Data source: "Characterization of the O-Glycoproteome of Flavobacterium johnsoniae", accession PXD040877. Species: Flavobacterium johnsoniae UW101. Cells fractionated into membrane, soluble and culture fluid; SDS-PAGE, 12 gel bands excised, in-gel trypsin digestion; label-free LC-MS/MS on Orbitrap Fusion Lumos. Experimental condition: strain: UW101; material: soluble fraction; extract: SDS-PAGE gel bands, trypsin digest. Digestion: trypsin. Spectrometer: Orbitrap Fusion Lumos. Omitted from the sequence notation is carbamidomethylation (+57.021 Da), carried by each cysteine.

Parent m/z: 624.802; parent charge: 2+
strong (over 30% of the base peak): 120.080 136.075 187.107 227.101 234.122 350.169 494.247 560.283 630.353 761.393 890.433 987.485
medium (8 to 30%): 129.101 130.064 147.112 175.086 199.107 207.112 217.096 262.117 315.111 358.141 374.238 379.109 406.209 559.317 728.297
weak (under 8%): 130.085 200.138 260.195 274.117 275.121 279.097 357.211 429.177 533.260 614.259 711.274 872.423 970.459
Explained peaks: 120.080: Imm-F, 129.101: y1-H2O, 130.085: y1-NH3, 147.112: y1, 199.107: int. PE-CO, 227.101: int. PE, 234.122: a2, 260.195: y2, 262.117: b2, 357.211: y3-NH3, 358.141: int. PEM, 374.238: y3, 429.177: int. PEMA, 494.247: y9^2, 559.317: y5, 614.259: int. PEMAGQ, 630.353: y6, 761.393: y7, 872.423: y8-H2O, 890.433: y8, 970.459: y9-NH3, 987.485: y9
Matches:
* NFPEMAGQNLK	confident
Modified residues: none
Calculated mass: 1247.5969 Da
Share of listed intensity explained: 65%
Bond coverage: 8 of 10
Protein's organism: Flavobacterium johnsoniae